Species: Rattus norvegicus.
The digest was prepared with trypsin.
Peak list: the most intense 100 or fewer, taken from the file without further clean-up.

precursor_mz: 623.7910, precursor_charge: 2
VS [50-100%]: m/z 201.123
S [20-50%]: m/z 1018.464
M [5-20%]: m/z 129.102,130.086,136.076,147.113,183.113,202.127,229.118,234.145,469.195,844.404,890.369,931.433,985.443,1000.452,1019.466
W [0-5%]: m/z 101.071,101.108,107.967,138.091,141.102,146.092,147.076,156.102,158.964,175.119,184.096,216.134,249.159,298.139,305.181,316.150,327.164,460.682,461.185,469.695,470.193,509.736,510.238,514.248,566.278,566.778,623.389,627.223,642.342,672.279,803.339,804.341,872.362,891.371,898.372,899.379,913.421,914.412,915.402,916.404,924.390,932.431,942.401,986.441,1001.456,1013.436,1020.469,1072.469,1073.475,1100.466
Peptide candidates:
- DLSSSDLTTASK with a sodium ion in place of a proton (+21.982 Da) (unlocalised): strong
Neutral mass: 1245.567 Da
What each peak is:
- 101.108: immonium K
- 129.102: y(1)-18
- 130.086: y(1)-17
- 147.113: y(1)
- 201.123: a(2)
- 202.127: a(2) M+1
- 216.134: y(2)-18
- 229.118: b(2)
- 234.145: y(2)
- 298.139: b(3)-18
- 305.181: y(3)
- 316.150: b(3)
- 509.736: y(10)^2
- 510.238: y(10)^2 M+1
- 566.278: y(11)^2
- 566.778: y(11)^2 M+1
- 627.223: b(6)
- 844.404: y(8)
- 913.421: y(9)-18
- 914.412: y(9)-17
- 924.390: b(9)-18
- 931.433: y(9)
- 932.431: y(9) M+1
- 942.401: b(9)
- 985.443: a(10)
- 986.441: a(10) M+1
- 1000.452: y(10)-18
- 1001.456: y(10)-18 M+1
- 1013.436: b(10)
- 1018.464: y(10)
- 1019.466: y(10) M+1
- 1020.469: y(10) M+2
- 1072.469: a(11)
- 1073.475: a(11) M+1
- 1100.466: b(11)